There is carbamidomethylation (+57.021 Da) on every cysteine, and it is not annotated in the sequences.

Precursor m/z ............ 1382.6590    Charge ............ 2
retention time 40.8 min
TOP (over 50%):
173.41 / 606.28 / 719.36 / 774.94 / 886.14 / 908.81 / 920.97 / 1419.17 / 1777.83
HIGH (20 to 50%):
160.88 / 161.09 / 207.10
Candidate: AANFLDLGGGAGADAM(ox)ANALEVINTDEK 60%
Measured neutral mass: 2763.303 Da
Fragment annotation:
719.36  y6
606.28  y5
1777.83  y17

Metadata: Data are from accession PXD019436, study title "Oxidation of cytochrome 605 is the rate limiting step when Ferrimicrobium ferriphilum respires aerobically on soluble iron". The material is from Ferrimicrobium acidiphilum DSM 19497. Sample conditions: strain: DSM 19497; material: cells. The peptides come from proteins digested with trypsin. These are HCD spectra acquired on Orbitrap Fusion.